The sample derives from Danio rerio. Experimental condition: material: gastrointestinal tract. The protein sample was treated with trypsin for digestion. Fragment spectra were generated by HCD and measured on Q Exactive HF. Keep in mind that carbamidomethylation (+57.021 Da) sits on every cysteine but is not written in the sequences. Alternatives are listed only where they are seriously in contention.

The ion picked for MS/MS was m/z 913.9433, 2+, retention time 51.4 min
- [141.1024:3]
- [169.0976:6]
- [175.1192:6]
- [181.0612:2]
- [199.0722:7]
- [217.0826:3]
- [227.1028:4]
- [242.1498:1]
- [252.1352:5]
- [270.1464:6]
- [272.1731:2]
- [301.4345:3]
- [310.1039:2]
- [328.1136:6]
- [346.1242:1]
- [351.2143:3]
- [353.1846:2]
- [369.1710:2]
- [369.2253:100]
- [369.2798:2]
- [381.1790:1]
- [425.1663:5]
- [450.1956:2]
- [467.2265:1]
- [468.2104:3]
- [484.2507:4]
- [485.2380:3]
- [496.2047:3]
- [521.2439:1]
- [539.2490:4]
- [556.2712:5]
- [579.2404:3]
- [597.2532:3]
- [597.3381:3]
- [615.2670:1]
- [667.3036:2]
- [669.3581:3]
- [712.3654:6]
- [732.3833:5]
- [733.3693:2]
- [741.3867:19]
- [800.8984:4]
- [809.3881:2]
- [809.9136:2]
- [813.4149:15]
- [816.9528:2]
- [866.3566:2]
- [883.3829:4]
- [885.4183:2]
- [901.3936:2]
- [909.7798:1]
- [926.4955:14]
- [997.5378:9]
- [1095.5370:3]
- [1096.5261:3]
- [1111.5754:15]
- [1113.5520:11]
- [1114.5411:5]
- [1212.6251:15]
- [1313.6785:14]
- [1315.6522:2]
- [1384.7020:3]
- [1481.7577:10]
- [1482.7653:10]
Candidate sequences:
1. ESEPATTNALTDLDPPR: 0.99
PTMs: none | Molecular formula: C76H123N21O31 | Error: +1.5 ppm | Bond coverage: 15 of 16 | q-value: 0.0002 | Protein: Tenascin isoform X1 (tnca, A0AB32TRK9) | Observed mass: 1825.872 Da
Fragment matches: y3 = 369.23; y14++ = 741.39; y11 = 1212.63; y10 = 1111.58; y7 = 813.41; y8 = 926.50; y12 = 1313.68; y14 13C = 1482.77; y14 = 1481.76; y9 = 997.54; b2-H2O = 199.07; int(PAT) = 270.15; y1 = 175.12; b3-H2O = 328.11; y6 = 712.37; int(PA) = 169.10; y14-H2O++ = 732.38; b4-H2O = 425.17; int(PATTNA) = 556.27; int(PAT-H2O) = 252.14; b9-H2O = 883.38; int(EP) = 227.10; y4 = 484.25; y13 = 1384.70; b5-H2O = 496.20; y5 = 597.34; int(PATTN) = 485.24; b2 = 217.08; y3-H2O = 351.21; b6-H2O = 597.25; int(PA-CO) = 141.10; b9 = 901.39; y2 = 272.17; b3 = 346.12; y4-NH3 = 467.23; b6 = 615.27